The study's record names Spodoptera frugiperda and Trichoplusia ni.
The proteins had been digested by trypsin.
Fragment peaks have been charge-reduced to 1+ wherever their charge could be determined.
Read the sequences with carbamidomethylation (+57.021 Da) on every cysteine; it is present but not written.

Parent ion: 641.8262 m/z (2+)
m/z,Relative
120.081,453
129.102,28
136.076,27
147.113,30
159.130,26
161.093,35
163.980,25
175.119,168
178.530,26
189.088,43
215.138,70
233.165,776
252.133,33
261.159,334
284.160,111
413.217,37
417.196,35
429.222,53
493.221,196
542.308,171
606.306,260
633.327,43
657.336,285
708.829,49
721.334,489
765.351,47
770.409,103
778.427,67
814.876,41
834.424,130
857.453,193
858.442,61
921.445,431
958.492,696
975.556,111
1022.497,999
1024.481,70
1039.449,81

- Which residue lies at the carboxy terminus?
  Arginine, symbol R.

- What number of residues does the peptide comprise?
  The peptide is 11 residues long.

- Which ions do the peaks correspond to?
  175.119 y(1), 493.221 y(4), 606.306 y(5), 721.334 y(6), 834.424 y(7), 921.445 y(8), 1022.497 y(9), 261.159 b(2), 429.222 y(4)-CH4SO, 542.308 y(5)-CH4SO, 657.336 y(6)-CH4SO, 857.453 y(8)-CH4SO, 958.492 y(9)-CH4SO, 233.165 a(2), 161.093 internal-TS-CO, 189.088 internal-TS, 215.138 internal-LT, 417.196 internal-TSLD, 120.081 imm. F

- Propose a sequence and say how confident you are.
  1) FLTSLDLGM[Oxidation]NR (99%)

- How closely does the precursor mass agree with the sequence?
  m/z calculated: 641.8266. Resulting error: -0.7 ppm.

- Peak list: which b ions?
  b2.